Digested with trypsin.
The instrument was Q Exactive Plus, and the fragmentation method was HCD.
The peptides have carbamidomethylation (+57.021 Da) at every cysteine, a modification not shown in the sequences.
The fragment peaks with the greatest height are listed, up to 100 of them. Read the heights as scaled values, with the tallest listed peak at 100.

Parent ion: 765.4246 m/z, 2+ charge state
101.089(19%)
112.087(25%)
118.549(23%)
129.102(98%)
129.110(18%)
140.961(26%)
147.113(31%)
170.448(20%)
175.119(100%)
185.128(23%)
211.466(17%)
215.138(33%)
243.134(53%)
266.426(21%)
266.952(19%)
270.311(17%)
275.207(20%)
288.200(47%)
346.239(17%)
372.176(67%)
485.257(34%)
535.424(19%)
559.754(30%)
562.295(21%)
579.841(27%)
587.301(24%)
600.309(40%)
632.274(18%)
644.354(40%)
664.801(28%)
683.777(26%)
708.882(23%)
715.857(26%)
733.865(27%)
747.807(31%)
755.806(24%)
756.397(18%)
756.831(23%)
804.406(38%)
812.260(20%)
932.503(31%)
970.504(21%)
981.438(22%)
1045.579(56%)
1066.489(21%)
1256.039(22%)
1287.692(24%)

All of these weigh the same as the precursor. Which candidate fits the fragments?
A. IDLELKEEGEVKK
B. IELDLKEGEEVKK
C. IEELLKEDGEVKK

Option C, IEELLKEDGEVKK. b and y ions matched in the spectrum: 4 for A, 6 for B and 13 for C.

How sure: confident
Assignments: 129.102 [y1-H2O], 147.113 [y1], 215.138 [a2], 243.134 [b2], 275.207 [y2], 372.176 [b3], 485.257 [b4], 579.841 [y10++], 644.354 [y11++], 708.882 [y12++], 804.406 [y7], 932.503 [y8], 970.504 [b8], 1045.579 [y9], 1287.692 [y11]